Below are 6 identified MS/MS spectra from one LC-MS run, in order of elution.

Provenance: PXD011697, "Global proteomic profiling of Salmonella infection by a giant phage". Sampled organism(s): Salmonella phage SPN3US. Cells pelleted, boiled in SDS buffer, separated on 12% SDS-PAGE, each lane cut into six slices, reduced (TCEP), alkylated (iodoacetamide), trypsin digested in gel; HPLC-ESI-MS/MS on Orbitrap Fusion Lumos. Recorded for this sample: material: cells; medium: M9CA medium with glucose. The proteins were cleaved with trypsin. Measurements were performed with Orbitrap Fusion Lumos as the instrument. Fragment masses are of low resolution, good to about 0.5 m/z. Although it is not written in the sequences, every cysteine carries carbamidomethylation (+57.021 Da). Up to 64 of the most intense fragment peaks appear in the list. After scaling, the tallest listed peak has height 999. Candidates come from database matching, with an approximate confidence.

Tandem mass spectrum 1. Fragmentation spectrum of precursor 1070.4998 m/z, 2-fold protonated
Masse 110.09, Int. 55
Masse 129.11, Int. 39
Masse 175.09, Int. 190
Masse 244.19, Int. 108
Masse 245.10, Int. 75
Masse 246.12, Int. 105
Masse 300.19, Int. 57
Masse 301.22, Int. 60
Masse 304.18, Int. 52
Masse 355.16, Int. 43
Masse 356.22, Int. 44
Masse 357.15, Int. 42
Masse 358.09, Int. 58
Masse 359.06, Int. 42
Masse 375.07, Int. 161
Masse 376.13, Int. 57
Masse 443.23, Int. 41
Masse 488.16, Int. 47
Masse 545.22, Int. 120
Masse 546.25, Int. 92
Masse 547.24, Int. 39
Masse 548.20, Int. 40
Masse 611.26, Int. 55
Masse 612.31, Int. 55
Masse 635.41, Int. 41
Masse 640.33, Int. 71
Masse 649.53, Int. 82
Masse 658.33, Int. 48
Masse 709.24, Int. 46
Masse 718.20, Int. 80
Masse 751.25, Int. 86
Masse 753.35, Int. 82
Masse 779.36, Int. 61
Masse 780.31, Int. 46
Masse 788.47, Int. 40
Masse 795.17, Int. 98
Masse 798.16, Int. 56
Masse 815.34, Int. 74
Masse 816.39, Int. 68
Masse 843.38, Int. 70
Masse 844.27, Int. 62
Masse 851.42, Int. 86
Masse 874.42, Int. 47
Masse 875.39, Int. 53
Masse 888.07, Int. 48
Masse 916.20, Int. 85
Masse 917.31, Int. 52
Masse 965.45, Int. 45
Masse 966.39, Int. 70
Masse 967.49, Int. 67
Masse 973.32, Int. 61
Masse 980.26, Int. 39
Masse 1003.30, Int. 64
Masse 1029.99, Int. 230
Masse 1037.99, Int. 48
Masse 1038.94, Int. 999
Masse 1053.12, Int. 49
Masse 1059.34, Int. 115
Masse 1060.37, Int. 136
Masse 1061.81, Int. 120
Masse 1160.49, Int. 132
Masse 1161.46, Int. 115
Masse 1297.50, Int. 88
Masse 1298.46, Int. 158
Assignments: {"imm. H": 110.09, "y1": 175.09, "b2": 246.12, "y2": 304.18, "b3-NH3": 358.09, "b3": 375.07, "b3 isotope": 376.13, "b4": 488.16, "y4": 545.22, "y11++": 649.53, "y12++": 718.20, "y13++": 753.35, "a7": 815.34, "b7": 843.38, "y7": 874.42, "b8": 980.26, "y9": 1059.34, "y10": 1160.49, "y10 isotope": 1161.46, "y11": 1297.50}
Rank 1: MNELM(+15.99)AHHTGQSLEQIER (prob. 0.99)

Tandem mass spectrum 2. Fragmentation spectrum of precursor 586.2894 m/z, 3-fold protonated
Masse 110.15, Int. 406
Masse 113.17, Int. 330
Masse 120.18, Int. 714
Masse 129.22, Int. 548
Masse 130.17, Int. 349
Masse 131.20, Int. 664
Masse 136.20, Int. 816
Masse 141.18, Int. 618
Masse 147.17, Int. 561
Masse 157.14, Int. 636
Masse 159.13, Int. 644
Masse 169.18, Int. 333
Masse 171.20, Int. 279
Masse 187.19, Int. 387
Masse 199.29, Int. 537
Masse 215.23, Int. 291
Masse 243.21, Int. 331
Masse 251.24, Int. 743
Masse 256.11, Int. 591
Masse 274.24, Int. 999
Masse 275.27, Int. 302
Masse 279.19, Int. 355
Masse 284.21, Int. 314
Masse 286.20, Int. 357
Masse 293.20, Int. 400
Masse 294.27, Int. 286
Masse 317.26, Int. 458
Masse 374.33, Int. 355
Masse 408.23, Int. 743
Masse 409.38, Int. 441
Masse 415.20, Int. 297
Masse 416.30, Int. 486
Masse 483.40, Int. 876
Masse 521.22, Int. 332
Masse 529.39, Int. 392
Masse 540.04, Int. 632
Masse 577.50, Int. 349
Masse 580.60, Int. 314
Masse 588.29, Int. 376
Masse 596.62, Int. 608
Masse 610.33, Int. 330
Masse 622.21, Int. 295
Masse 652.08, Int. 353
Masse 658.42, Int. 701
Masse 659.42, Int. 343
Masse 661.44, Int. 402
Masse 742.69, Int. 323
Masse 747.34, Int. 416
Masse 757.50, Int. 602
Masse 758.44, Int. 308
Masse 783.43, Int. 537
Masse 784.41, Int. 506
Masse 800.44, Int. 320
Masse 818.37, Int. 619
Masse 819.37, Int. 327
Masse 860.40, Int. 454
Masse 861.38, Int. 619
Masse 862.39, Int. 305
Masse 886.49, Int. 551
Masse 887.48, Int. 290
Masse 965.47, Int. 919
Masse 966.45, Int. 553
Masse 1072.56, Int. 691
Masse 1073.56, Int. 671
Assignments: {"imm. H": 110.15, "imm. F": 120.18, "a2": 131.20, "imm. Y": 136.20, "y1": 147.17, "b2": 159.13, "b3": 274.24, "y8++": 483.40, "y9++": 540.04, "parent-H2O+++": 580.60, "y10++": 596.62, "y5": 610.33, "y12++": 742.69, "y6": 747.34, "y7": 818.37, "y7 isotope": 819.37, "y8": 965.47, "y8 isotope": 966.45}
Rank 1: GTDYELIFAHTAYQK (prob. 0.99)

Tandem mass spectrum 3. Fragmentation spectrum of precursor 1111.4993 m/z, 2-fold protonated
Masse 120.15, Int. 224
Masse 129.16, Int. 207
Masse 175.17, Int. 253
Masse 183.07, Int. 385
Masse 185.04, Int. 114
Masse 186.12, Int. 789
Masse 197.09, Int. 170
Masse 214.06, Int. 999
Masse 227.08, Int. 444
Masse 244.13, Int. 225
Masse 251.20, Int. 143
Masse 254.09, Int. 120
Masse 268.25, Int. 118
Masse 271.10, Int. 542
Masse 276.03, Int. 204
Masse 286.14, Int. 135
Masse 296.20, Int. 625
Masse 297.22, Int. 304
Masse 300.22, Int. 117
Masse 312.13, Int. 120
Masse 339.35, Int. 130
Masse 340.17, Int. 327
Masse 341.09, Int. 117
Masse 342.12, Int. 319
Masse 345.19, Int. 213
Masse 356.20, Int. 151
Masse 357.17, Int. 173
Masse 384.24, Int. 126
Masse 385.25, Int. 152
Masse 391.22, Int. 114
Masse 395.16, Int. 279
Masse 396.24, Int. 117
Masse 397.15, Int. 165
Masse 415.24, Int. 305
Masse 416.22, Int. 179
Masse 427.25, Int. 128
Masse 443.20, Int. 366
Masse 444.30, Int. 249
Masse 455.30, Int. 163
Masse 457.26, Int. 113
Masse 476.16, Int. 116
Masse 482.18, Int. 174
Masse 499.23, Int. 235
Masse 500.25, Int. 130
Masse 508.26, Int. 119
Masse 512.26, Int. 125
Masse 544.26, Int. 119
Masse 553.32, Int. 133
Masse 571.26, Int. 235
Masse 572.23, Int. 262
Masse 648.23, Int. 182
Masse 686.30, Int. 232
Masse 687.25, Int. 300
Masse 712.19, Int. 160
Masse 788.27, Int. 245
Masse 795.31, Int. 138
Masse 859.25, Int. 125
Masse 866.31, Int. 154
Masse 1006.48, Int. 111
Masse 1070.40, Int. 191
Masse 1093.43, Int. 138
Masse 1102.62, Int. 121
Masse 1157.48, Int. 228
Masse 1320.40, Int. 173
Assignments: {"imm. F": 120.15, "y1": 175.17, "a2": 186.12, "b2-NH3": 197.09, "b2": 214.06, "b3-NH3": 254.09, "b3": 271.10, "y2-H2O": 286.14, "a4": 356.20, "b4": 384.24, "b5-NH3": 482.18, "b5": 499.23, "y4": 508.26, "y6": 712.19, "y7": 859.25, "b10-H2O": 1070.40, "parent-H2O++": 1102.62}
Rank 1: NVGIDPEIYSGFAFGM(+15.99)GM(+15.99)ER (prob. 0.90)

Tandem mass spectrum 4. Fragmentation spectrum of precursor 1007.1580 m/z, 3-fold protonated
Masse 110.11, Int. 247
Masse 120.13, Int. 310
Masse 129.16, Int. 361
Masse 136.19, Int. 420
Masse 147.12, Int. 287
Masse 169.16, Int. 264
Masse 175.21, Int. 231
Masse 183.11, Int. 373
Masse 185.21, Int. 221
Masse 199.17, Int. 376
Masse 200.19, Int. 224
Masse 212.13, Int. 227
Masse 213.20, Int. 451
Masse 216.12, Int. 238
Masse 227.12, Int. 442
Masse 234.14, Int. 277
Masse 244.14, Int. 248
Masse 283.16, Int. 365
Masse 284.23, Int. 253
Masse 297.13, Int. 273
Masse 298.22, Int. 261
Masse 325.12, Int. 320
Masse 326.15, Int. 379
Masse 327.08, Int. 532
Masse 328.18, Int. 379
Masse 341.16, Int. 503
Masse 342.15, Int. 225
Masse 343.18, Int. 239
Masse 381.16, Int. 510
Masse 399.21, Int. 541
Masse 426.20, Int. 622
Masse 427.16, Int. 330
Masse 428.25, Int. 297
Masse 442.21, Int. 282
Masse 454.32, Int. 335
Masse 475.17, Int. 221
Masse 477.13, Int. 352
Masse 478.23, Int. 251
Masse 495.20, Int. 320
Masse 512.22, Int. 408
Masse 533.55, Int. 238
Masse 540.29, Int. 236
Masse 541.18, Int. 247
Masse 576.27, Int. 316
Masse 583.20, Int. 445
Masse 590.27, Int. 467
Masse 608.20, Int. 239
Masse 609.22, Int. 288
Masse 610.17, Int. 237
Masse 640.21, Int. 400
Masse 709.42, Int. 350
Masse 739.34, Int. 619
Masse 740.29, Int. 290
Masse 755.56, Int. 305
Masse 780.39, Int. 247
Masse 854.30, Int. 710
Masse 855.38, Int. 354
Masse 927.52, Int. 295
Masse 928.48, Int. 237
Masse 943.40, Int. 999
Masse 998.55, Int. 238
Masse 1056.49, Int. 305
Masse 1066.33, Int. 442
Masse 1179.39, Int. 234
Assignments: {"imm. H": 110.11, "imm. F": 120.13, "y1": 147.12, "y2-H2O": 216.12, "y2": 234.14, "y3": 381.16, "b3": 399.21, "b4": 512.22, "b10++": 533.55, "b5": 583.20, "b11++": 590.27, "b6": 640.21, "y6": 709.42, "b7": 739.34, "b7 isotope": 740.29, "y13++": 755.56, "y7": 780.39, "b8": 854.30, "b8 isotope": 855.38, "y8": 927.52, "y9": 1056.49, "b10": 1066.33, "b11": 1179.39}
Rank 1: TCHIAGVDPDLVMTPENIEFASQIFSK (prob. 0.99)

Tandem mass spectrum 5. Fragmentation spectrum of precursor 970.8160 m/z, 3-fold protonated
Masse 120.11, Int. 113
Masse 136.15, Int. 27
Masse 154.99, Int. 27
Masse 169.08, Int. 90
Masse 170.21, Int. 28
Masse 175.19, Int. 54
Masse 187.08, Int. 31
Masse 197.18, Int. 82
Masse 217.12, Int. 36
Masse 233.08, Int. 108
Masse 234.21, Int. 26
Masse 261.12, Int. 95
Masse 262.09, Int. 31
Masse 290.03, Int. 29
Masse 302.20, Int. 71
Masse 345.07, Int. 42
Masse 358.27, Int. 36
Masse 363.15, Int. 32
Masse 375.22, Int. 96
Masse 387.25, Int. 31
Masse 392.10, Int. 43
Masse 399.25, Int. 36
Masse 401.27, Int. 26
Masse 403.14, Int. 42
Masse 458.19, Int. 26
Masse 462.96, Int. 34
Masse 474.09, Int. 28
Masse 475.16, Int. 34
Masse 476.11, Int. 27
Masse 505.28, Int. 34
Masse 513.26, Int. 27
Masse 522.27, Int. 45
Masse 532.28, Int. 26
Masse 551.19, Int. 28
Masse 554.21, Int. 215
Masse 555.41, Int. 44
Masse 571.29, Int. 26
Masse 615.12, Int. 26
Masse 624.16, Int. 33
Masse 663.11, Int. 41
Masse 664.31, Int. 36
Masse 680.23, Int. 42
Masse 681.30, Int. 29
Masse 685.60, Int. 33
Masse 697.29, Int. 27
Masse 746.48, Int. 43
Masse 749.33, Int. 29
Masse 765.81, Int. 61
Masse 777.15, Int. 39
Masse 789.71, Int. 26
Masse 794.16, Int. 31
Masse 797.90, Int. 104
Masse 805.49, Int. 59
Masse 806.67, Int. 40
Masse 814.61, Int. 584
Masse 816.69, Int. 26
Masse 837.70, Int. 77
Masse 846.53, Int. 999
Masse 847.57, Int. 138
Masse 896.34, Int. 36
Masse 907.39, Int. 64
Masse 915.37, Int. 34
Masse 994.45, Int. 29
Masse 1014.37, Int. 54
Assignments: {"imm. F": 120.11, "imm. Y": 136.15, "y1": 175.19, "a2": 233.08, "b2": 261.12, "b3": 375.22, "y3-H2O": 399.25, "b4": 522.27, "y4": 554.21, "y4 isotope": 555.41, "b6": 680.23, "y12++": 749.33, "y13++": 797.90, "y14++": 846.53, "y7": 915.37}
Rank 1: FLNFTGMLVPVPPGFNTYVM(+15.99)DHIER (prob. 0.99)

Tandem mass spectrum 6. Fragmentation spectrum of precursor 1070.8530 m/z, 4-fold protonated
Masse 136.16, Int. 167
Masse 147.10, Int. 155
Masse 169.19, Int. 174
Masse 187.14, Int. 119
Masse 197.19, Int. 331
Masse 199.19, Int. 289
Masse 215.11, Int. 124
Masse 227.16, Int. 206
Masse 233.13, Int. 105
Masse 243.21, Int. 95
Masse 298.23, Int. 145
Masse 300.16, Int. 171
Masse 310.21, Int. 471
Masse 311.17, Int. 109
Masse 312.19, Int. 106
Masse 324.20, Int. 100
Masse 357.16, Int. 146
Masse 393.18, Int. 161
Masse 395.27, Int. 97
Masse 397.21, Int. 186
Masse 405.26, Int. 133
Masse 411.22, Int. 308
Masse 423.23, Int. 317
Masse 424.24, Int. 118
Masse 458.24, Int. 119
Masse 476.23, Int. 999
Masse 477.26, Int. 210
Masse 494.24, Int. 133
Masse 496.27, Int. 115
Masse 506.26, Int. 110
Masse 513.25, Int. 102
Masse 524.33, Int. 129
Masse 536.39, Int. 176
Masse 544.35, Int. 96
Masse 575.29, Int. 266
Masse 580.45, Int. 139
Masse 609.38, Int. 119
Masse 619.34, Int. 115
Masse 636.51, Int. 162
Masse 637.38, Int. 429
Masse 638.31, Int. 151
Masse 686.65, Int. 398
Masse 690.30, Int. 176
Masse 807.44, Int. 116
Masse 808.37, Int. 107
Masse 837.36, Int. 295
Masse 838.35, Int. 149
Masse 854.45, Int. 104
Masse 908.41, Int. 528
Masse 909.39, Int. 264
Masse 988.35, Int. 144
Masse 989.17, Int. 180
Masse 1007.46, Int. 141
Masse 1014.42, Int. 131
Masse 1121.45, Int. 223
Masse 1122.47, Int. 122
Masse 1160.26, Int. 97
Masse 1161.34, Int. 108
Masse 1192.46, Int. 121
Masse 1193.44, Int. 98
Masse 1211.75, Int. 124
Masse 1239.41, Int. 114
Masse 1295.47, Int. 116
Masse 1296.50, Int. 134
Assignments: {"imm. Y": 136.16, "y1": 147.10, "a2": 199.19, "b2": 227.16, "b3": 324.20, "a4": 395.27, "b4-H2O": 405.26, "b4": 423.23, "b4 isotope": 424.24, "y4-H2O": 458.24, "y4": 476.23, "y4 isotope": 477.26, "b5": 536.39, "y5": 575.29, "a6": 609.38, "b6-H2O": 619.34, "b6": 637.38, "b6 isotope": 638.31, "y6": 690.30, "y7": 837.36, "y7 isotope": 838.35, "y8": 908.41, "y8 isotope": 909.39, "y9": 1007.46, "y10": 1121.45, "y10 isotope": 1122.47, "y11": 1192.46, "y11 isotope": 1193.44}
Rank 1: ILPVLTPTVVVGTDLETLALRPDAYILTLANVAFDVPTMK (prob. 0.90)